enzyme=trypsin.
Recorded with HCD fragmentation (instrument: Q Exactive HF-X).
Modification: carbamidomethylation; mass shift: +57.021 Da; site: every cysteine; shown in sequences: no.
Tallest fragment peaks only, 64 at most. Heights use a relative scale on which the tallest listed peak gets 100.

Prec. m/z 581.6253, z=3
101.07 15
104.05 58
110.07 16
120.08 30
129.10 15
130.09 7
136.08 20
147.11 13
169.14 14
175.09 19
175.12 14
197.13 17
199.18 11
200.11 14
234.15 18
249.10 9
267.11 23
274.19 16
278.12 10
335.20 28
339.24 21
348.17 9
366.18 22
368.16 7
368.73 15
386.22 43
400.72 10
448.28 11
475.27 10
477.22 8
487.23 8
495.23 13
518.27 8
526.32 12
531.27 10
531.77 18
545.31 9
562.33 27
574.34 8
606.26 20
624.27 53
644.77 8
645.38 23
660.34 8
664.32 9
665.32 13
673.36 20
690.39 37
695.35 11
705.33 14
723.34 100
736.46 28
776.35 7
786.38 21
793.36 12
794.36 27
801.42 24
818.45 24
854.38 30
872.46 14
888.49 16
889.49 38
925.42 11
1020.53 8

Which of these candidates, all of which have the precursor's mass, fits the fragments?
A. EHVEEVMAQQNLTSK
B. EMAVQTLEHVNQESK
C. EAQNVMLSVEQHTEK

Final answer: A, EHVEEVMAQQNLTSK. Matches among the b and y ions: 15 for A, 2 for B and 2 for C.

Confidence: 0.99
Fragment annotation: 147.11 (y1) | 234.15 (y2) | 335.20 (y3) | 448.28 (y4) | 562.33 (y5) | 690.39 (y6) | 818.45 (y7) | 889.49 (y8) | 1020.53 (y9) | 267.11 (b2) | 366.18 (b3) | 495.23 (b4) | 624.27 (b5) | 723.34 (b6) | 854.38 (b7) | 925.42 (b8) | 129.10 (y1-H2O) | 130.09 (y1-NH3) | 673.36 (y6-NH3) | 801.42 (y7-NH3) | 400.72 (y7-H2O^2) | 872.46 (y8-NH3) | 249.10 (b2-H2O) | 348.17 (b3-H2O) | 477.22 (b4-H2O) | 606.26 (b5-H2O) | 705.33 (b6-H2O) | 695.35 (a6) | 200.11 (int. AQ) | 101.07 (Imm-Q) | 104.05 (Imm-M) | 110.07 (Imm-H)